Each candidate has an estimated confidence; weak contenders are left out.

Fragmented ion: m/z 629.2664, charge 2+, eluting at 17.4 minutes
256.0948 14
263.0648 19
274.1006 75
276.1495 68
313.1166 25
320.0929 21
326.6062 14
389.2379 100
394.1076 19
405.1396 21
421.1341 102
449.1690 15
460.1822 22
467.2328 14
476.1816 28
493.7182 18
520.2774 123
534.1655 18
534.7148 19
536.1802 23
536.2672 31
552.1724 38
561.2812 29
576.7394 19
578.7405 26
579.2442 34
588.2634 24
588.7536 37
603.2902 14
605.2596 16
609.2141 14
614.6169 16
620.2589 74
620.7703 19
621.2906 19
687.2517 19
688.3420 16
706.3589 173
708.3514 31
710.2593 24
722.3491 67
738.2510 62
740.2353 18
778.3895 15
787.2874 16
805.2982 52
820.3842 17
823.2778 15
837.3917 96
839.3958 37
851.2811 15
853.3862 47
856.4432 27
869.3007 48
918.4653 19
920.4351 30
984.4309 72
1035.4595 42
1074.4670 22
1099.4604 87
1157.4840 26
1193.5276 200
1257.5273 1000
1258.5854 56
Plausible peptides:
1) TGDM(+15.99)MWMIEK, probability 0.55
2) TGDMM(+15.99)WMIEK, probability 0.45
Taxon: Akkermansia muciniphila
Labelled peaks under the best match:
b3-H2O+ 256.0948
b3+ 274.1006
y2+ 276.1495
y3+ 389.2379
DM(+15.99)M internal 394.1076
b4+ 421.1341
y4+ 520.2774
b5-H2O+ 534.1655
b5+ 552.1724
y9++ 578.7405
y9++ 13C 579.2442
parent-H2O++ 620.2589
y5-H2O+ 688.3420
y5+ 706.3589
a6+ 710.2593
b6+ 738.2510
b7-CH4SO+ 805.2982
y6-NH3+ 820.3842
y6+ 837.3917
b7-H2O+ 851.2811
b7+ 869.3007
y7-CH4SO+ 920.4351
y7+ 984.4309
y8-CH4SO+ 1035.4595
y8+ 1099.4604
parent+ 1257.5273

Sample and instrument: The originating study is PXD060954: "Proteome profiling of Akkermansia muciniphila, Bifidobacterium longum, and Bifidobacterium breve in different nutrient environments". The sample is from Akkermansia muciniphila ATCC BAA-835. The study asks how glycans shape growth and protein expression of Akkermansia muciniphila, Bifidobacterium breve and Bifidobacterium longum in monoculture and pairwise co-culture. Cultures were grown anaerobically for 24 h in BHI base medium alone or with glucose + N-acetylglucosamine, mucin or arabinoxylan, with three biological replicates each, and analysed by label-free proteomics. Conditions of this sample: strain: ATCC BAA-835; treatment: monoculture; medium: BHI base medium; material: cell pellet; time: 24 h. Proteins were cut into peptides with trypsin. The data come from timsTOF Pro.